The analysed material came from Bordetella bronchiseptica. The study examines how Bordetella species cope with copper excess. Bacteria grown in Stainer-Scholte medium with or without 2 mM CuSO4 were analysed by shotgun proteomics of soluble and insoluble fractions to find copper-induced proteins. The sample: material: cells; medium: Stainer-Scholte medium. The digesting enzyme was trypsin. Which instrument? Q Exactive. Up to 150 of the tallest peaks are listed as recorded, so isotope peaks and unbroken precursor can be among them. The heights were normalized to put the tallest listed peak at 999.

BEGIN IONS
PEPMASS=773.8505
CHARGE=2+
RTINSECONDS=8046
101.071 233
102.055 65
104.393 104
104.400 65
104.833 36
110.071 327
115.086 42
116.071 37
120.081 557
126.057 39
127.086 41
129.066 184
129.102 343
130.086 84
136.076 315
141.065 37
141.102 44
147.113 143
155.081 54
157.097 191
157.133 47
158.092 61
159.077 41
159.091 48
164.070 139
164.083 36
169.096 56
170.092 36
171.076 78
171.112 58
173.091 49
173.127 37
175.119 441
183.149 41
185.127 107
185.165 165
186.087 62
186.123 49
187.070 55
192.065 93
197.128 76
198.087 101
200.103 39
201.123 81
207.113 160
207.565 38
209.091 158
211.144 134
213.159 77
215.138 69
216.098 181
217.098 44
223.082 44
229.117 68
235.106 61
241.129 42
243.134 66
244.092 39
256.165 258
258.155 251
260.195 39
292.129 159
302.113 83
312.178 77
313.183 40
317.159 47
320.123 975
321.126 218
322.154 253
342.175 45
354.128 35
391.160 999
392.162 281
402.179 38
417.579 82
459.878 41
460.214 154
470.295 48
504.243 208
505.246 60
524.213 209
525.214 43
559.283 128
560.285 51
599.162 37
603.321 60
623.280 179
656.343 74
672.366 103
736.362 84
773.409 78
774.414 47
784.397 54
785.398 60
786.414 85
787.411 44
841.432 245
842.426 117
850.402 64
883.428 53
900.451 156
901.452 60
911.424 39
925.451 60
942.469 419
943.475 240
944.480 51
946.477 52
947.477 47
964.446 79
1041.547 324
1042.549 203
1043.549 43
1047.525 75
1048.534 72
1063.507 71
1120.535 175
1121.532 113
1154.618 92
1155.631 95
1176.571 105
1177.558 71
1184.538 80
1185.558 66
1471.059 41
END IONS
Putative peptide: GASFGYNNLVSDM(+15.99)R [99%]
Chemical formula: C65H99N19O23S | Matched intensity: 31% | From protein: 2-dehydro-3-deoxyphosphooctonate aldolase (kdsA, Q7WD73) | Species: Bordetella bronchiseptica | Measured neutral mass: 1545.686 Da
Fragment assignments: 175.119 is y1 | 322.154 is y2 | 524.213 is y4 | 623.280 is y5 | 736.362 is y6 | 850.402 is y7 | 964.446 is y8 | 1184.538 is y10 | 129.066 is b2 | 216.098 is b3 | 158.092 is y1-NH3 | 258.155 is y2-CH4SO | 460.214 is y4-CH4SO | 559.283 is y5-CH4SO | 672.366 is y6-CH4SO | 786.414 is y7-CH4SO | 900.451 is y8-CH4SO | 1120.535 is y10-CH4SO | 198.087 is b3-H2O | 402.179 is b5-H2O | 101.071 is a2 | 292.129 is SFG internal | 342.175 is NNL internal | 120.081 is Imm-F | 136.076 is Imm-Y | 525.214 is y4 M+1 | 560.285 is y5-CH4SO M+1 | 787.411 is y7-CH4SO M+1 | 901.452 is y8-CH4SO M+1 | 1121.532 is y10-CH4SO M+1